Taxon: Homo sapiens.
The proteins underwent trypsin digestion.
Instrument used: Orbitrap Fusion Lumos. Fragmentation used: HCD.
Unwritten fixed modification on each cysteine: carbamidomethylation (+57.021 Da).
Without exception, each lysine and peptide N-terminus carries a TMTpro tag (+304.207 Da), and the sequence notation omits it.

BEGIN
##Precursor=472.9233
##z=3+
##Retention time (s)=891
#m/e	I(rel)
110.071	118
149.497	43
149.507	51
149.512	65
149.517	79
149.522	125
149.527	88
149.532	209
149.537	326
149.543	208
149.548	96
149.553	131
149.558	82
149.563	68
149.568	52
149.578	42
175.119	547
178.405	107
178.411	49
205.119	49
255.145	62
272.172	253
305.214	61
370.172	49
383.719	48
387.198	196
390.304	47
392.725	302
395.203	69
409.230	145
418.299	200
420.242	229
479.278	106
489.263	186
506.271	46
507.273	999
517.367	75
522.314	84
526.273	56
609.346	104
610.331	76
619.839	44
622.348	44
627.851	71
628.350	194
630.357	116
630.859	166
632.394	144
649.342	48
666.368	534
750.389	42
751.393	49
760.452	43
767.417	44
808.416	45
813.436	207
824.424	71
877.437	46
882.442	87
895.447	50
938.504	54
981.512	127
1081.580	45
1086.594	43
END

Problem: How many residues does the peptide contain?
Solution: Residues: 10.

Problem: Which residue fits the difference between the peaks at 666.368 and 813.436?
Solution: Here the gap is 147.068, a match for phenylalanine (F) with its residue mass of 147.068.

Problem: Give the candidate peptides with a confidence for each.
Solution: DSPFGSIHPR
How sure: 99%

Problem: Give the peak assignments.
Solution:
Imm-H 110.071
y1 175.119
y3²⁺ 205.119
y2-NH3 255.145
y2 272.172
intact tag 305.214
internal GSIH 395.203
y3 409.230
b1 420.242
a2 479.278
b2-H2O 489.263
b2 507.273
y4 522.314
y5 609.346
y6-NH3 649.342
y6 666.368
b4 751.393
b5 808.416
y7 813.436
b6-H2O 877.437
b6 895.447

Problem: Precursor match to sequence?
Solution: The computed m/z is 472.9233; the error is therefore -0.1 ppm.

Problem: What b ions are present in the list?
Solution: b1, b2, b4, b5 and b6.

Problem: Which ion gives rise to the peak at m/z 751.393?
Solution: m/z 751.393 = b4; the first 4 residues (DSPF), charge 1+.

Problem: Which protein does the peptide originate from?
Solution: Sialate O-acetylesterase (SIAE, Q9HAT2), residues 370 to 379.